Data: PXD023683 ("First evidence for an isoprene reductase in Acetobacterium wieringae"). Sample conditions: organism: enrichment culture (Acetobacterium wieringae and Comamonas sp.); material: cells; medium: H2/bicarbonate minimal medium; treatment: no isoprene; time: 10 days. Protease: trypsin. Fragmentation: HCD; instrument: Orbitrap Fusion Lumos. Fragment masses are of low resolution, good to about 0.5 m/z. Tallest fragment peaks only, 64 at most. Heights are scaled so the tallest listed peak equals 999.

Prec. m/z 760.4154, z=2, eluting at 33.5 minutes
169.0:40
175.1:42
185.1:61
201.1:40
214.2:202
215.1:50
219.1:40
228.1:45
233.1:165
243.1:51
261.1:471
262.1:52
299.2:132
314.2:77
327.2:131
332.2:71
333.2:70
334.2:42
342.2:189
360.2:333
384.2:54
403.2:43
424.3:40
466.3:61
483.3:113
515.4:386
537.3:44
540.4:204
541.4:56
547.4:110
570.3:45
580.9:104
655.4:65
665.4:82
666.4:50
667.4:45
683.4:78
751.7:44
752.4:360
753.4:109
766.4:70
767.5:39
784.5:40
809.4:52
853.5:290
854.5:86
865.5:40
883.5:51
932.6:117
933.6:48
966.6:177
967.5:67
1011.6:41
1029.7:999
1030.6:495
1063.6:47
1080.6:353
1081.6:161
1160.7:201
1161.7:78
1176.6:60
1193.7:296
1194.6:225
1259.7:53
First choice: AAAILNLTPDHLDR (secure)
Modified residues: none | Monoisotopic mass: 1518.8154 Da | Precursor error: +0.5 ppm | Intensity explained: 38% | Cleavages seen: 10 of 13 | Neutral mass: 1518.816 Da | Residues whose order the peaks leave open: L12-D13
Annotation:
169.0:40 = ?
175.1:42 = y1
185.1:61 = ?
201.1:40 = ?
214.2:202 = b3
215.1:50 = ?
219.1:40 = ?
228.1:45 = ?
233.1:165 = ?
243.1:51 = ?
261.1:471 = ?
262.1:52 = ?
299.2:132 = a4
314.2:77 = ?
327.2:131 = b4
332.2:71 = ?
333.2:70 = ?
334.2:42 = ?
342.2:189 = ?
360.2:333 = ?
384.2:54 = ?
403.2:43 = y3
424.3:40 = ?
466.3:61 = ?
483.3:113 = ?
515.4:386 = ?
537.3:44 = b6-NH3
540.4:204 = y4
541.4:56 = y4 iso1
547.4:110 = ?
570.3:45 = ?
580.9:104 = ?
655.4:65 = y5
665.4:82 = ?
666.4:50 = ?
667.4:45 = b7
683.4:78 = ?
751.7:44 = ?
752.4:360 = y6
753.4:109 = y6 iso1
766.4:70 = ?
767.5:39 = ?
784.5:40 = ?
809.4:52 = ?
853.5:290 = y7
854.5:86 = y7 iso1
865.5:40 = b9
883.5:51 = ?
932.6:117 = ?
933.6:48 = ?
966.6:177 = y8
967.5:67 = y8 iso1
1011.6:41 = ?
1029.7:999 = ?
1030.6:495 = ?
1063.6:47 = y9-NH3
1080.6:353 = y9
1081.6:161 = y9 iso1
1160.7:201 = ?
1161.7:78 = ?
1176.6:60 = y10-NH3
1193.7:296 = y10
1194.6:225 = y10 iso1
1259.7:53 = ?